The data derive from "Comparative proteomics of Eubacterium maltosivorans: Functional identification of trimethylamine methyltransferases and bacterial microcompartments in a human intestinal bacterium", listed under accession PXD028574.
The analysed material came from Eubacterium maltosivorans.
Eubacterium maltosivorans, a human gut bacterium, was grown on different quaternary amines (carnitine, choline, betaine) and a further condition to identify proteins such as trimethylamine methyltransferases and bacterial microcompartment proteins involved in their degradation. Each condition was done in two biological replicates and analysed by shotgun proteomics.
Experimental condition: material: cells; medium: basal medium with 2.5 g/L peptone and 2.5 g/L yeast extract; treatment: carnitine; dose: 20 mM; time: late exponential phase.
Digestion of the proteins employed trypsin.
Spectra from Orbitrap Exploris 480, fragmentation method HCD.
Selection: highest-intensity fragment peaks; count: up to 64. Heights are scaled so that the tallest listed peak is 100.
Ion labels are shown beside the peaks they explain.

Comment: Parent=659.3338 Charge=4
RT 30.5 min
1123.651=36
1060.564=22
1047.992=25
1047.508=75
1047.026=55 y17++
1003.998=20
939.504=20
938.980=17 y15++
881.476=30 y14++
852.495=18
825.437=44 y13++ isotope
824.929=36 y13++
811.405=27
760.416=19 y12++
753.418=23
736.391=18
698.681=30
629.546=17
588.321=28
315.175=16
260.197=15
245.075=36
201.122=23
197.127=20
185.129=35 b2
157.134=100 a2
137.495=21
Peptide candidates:
1. AIEDISEDIELHRPYVDDVHLR (confidence 90%)
Molecular formula: C115H180N32O39 | Calculated monoisotopic mass: 2633.3085 Da | Precursor mass error: -0.9 ppm | Matched intensity: 41% | Protein match: Isoleucine--tRNA ligase (ileS, A0A4P9CAJ8) | Position in protein: 484-505 | Observed mass: 2633.306 Da | Residues the ladder does not order: A1-I2, E3-I5, S6-E7, L11-R22